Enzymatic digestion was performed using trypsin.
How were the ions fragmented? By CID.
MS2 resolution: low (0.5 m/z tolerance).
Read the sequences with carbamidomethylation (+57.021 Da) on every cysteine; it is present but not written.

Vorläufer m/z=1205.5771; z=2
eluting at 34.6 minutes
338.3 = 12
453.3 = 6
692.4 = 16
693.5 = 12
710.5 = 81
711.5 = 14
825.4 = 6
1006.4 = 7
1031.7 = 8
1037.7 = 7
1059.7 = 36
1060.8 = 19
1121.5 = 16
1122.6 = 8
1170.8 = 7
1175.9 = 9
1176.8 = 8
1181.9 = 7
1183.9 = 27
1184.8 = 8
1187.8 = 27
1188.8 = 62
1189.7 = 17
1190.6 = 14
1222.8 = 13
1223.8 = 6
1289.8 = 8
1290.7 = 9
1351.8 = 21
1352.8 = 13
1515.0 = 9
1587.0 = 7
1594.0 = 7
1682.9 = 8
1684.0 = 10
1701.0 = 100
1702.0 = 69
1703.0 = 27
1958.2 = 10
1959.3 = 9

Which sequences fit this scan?
1) ISLSMRELEETPKADQEDYR 99%

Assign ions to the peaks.
y2 = 338.3, y3 = 453.3, y5-H2O = 692.4, y5 = 710.5, y5 13C = 711.5, y6 = 825.4, y8-H2O = 1006.4, a9 = 1031.7, b9 = 1059.7, b9 13C = 1060.8, y9 = 1121.5, y9 13C = 1122.6, b10-H2O = 1170.8, b10 = 1188.8, b10 13C = 1189.7, y10 = 1222.8, y10 13C = 1223.8, b11 = 1289.8, y11 = 1351.8, y11 13C = 1352.8, b13 = 1515.0, y13 = 1594.0, b15-H2O = 1682.9, b15-NH3 = 1684.0, b15 = 1701.0, b15 13C = 1702.0, b17 = 1958.2, b17 13C = 1959.3

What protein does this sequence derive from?
Small ribosomal subunit protein bS1 homolog (ypfD, P38494), residues 337 to 356.

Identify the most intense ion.
m/z 1701.0 corresponds to b15, i.e. the first 15 residues (ISLSMRELEETPKAD), charge 1+.

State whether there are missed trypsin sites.
No cut occurred after R6 and K13, so the count is 2.